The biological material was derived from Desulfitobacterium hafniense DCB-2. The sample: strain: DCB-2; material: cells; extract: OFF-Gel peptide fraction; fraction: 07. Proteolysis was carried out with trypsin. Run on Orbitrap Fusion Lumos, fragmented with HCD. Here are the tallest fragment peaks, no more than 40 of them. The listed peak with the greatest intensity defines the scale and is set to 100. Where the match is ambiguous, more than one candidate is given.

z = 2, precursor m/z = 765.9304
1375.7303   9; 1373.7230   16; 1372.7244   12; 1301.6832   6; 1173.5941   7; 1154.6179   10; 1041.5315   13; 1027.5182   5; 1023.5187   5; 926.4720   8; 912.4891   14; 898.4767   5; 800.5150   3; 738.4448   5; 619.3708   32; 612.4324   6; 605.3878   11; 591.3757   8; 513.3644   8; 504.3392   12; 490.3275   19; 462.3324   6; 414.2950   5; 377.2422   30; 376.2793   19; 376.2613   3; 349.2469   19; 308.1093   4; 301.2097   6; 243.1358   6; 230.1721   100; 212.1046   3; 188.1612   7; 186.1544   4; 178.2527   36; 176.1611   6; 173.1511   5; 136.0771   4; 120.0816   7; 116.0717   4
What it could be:
1) (+229.16)-FLEFC(+57.02)TQK(+229.16), probability 0.99
Monoisotopic mass: 1529.8318 Da
Bond coverage: 6 of 7
Order taken from the database: F4-C5
Assignments: 120.0816 immonium F, 230.1721 cleaved tag, 243.1358 int LE, 308.1093 int FC(+57.02), 349.2469 a1+, 376.2793 y1+, 377.2422 b1+, 462.3324 a2+, 490.3275 b2+, 504.3392 y2+, 591.3757 a3+, 605.3878 y3+, 619.3708 b3+, 898.4767 a5+, 912.4891 y5+, 926.4720 b5+, 1023.5187 y6-H2O+, 1027.5182 b6+, 1041.5315 y6+, 1154.6179 y7+